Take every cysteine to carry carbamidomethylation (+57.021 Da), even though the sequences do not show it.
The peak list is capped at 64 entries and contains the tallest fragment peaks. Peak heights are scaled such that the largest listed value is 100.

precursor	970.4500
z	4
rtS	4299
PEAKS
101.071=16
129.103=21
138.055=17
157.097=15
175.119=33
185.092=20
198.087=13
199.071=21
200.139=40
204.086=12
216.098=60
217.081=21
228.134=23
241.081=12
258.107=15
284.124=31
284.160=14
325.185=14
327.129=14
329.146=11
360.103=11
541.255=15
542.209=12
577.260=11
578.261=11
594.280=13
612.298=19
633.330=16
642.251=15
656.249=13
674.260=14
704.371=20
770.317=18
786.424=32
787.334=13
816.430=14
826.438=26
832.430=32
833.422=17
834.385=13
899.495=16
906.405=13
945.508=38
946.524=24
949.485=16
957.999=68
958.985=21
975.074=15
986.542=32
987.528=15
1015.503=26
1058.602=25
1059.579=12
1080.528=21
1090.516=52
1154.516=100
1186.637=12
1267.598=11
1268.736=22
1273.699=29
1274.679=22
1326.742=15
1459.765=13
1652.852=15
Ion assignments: 175.119: y1, 786.424: y7, 899.495: y8, 986.542: y9, 1186.637: y11, 1273.699: y12, 1459.765: y14, 816.430: y16++, 957.999: y19++, 1015.503: y20++, 185.092: b2, 284.160: b3, 541.255: b5, 612.298: b6, 949.485: y19-NH3++, 594.280: b6-H2O, 157.097: a2, 284.124: internal-DPA, 325.185: internal-PVQ, 329.146: internal-QEA, 101.071: immonium Q
Matches:
1. SPVQEASSATDTDTNSQEDPADTASVSSLSLSTGHTKR picked at isotope +1 - leaning
2. SPVQEASSATDTDTN[Deamidated]SQEDPADTASVSSLSLSTGHTKR - doubtful
3. SPVQEASSATDTDTNSQ[Deamidated]EDPADTASVSSLSLSTGHTKR - doubtful
From protein: Protein FAM91A1 (FAM91A1, Q658Y4)
Position in protein: 340-377
Taxon: Homo sapiens

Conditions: Source organism: Homo sapiens. Conditions of this sample: material: peripheral blood mononuclear cells; treatment: inflammatory stimulation; extract: nuclear proteins; method: Q Exactive LC-MS/MS. Digestion: trypsin. The data were collected using HCD fragmentation.